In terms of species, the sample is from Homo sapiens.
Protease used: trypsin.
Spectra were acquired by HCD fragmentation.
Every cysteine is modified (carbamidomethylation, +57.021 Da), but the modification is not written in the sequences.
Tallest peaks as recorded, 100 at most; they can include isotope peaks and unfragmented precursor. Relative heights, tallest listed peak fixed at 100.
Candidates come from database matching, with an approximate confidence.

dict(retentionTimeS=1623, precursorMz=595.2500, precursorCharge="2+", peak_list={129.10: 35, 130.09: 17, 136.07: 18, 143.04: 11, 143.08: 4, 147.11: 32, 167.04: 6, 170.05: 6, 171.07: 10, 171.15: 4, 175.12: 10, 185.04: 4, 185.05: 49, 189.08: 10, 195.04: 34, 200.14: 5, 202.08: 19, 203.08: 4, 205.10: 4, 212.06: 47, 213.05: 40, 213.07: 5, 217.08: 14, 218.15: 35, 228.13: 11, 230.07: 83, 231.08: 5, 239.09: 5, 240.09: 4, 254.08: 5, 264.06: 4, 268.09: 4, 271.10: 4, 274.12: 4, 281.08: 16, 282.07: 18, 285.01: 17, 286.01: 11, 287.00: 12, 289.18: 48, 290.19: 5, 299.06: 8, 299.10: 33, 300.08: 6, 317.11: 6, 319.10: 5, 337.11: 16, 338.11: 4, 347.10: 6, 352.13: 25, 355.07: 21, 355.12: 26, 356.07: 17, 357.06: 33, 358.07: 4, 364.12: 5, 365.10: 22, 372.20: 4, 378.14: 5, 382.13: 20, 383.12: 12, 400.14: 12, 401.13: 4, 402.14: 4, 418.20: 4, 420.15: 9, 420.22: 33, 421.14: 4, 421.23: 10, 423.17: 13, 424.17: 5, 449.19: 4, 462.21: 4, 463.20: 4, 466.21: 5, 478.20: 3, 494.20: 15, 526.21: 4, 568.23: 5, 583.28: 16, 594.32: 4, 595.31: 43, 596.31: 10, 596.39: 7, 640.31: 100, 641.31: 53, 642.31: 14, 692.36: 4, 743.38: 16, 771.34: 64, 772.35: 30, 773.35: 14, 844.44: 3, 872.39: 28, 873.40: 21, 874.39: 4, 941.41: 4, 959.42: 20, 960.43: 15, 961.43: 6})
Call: DNSTMGYMAAK picked at isotope +1, very likely, 90%
Elemental formula: C48H77N13O18S2
Theoretical neutral mass: 1187.4951 Da
Explained intensity: 60%
Cleavages seen: 9 of 10
Precursor neutral mass: 1188.485 Da (M+1 peak)
Residues the ladder does not order: D1-N2
Fragment annotation:
129.10	y1-H2O
130.09	y1-NH3
136.07	immonium Y
143.08	int(AA)
147.11	y1
171.07	int(ST-H2O)
189.08	int(ST)
200.14	y2-H2O
202.08	a2
203.08	int(MA)
212.06	b2-H2O
213.05	b2-NH3
213.07	b2-H2O 13C
218.15	y2
230.07	b2
231.08	b2 13C
274.12	int(MAA)
289.18	y3
290.19	y3 13C
299.10	b3-H2O
300.08	b3-NH3
317.11	b3
352.13	int(MGY)
400.14	b4-H2O
401.13	b4-NH3
420.22	y4
421.23	y4 13C
423.17	int(GYMA)
424.17	int(GYMA) 13C
583.28	y5
640.31	y6
641.31	y6 13C
642.31	y6 13C2
771.34	y7
772.35	y7 13C
773.35	y7 13C2
872.39	y8
941.41	y9-H2O
959.42	y9
960.43	y9 13C
961.43	y9 13C2